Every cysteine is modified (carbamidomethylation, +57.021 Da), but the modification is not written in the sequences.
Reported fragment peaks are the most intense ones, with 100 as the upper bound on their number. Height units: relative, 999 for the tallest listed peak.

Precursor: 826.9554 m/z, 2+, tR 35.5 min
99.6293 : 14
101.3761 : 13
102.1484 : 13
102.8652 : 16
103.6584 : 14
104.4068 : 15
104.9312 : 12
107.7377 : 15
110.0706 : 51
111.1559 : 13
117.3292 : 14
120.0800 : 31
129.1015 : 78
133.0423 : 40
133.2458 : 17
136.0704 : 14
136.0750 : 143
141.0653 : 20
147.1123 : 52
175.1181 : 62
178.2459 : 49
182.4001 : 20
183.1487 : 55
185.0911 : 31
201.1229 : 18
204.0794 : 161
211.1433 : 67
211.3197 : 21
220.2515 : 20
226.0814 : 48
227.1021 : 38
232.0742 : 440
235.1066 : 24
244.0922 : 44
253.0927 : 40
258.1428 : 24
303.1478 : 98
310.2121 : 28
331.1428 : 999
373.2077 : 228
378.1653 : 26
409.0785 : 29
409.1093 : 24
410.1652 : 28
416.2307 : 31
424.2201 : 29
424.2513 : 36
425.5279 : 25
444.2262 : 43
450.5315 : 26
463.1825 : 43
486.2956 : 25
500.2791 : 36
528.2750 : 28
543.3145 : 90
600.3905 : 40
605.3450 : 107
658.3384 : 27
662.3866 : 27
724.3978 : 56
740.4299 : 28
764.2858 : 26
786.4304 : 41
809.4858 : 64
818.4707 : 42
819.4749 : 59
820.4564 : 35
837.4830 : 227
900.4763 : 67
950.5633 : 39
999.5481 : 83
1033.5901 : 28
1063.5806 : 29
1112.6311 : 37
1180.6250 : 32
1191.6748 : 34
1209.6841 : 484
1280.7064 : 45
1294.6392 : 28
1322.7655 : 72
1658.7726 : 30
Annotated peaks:
147.1123  y_1 +K
373.2077  y_3 +PE
486.2956  y_4 +L
543.3145  y_5 +G
658.3384  y_6 +D
786.4304  y_7 +K
900.4763  y_8 +N
999.5481  y_9 +V
500.2791  y_9++
1112.6311  y_10 +L
1209.6841  y_11 +P
605.3450  y_11++
1322.7655  y_12 +L
232.0742  b_2 +CA
331.1428  b_3 +V
444.2262  b_4 +L
1280.7064  b_12
129.1015  y_1-H2O
258.1428  y_2-H2O
1191.6748  y_11-H2O
133.0423  a_1
204.0794  a_2
303.1478  a_3
416.2307  a_4
183.1487  LP-CO internal
211.1433  LP internal
227.1021  PE internal
310.2121  VLP internal
Best hit: CAVLPLVNKDGLPEK - 0.99
Calculated monoisotopic mass: 1651.8967 Da | Cleavages seen: 12 of 14 | Organism: Prevotella intermedia | Measured neutral mass: 1651.896 Da | Residues whose order the peaks leave open: C1-A2, P13-E14

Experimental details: Origin (species): Prevotella intermedia ATCC 25611 = DSM 20706. Recorded for this sample: strain: ATCC 25611; medium: brain-heart infusion and tryptic soy broth with hemin, vitamin K and cysteine; time: 24 h growth. Protein digestion was performed with trypsin. Mass spectrometer used: Orbitrap Fusion Lumos.